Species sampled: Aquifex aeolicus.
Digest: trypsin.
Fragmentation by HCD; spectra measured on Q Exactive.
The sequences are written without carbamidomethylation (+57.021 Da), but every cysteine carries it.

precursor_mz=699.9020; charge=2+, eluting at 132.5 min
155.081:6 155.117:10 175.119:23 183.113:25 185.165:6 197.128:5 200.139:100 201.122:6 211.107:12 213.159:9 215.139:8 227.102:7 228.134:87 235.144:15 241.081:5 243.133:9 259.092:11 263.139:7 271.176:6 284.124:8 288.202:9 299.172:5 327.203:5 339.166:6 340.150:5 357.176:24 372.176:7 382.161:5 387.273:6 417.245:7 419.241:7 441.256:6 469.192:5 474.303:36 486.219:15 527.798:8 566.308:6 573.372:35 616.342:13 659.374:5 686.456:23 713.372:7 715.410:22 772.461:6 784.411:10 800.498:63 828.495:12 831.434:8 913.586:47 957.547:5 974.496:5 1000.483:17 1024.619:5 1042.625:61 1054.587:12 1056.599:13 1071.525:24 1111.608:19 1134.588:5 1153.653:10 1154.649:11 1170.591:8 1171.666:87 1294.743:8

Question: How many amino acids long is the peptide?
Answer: Number of residues: 12.

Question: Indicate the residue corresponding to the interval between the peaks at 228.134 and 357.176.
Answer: Observed difference: 129.042. Matching residue: glutamate (E). Residue mass: 129.043.

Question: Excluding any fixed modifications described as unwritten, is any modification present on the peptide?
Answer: No reportable modification.

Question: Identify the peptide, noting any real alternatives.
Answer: NLEELNLVSVIR 99%

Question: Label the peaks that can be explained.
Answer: {"y1": 175.119, "int LV-CO": 185.165, "a2": 200.139, "b2-NH3": 211.107, "int LV": 213.159, "int LE-CO": 215.139, "b2": 228.134, "int EE-H2O": 241.081, "int LE": 243.133, "int EE": 259.092, "y2-NH3": 271.176, "y2": 288.202, "b3-H2O": 339.166, "b3-NH3": 340.150, "b3": 357.176, "int LEE": 372.176, "y3": 387.273, "b4-NH3": 469.192, "y4": 474.303, "b4": 486.219, "y5": 573.372, "y6": 686.456, "y7": 800.498, "y8": 913.586, "y9-H2O": 1024.619, "y9": 1042.625, "b10": 1111.608, "y10-H2O": 1153.653, "y10-NH3": 1154.649, "y10": 1171.666}
Another precursor seems to contribute: GAVVASEAFFPFR, charge 2, m/z 699.36; its peaks: b4 327.203, y3 419.241, y4 566.308, y5 713.372, y6 784.411, y8 1000.483, y9 1071.525, y10 1170.591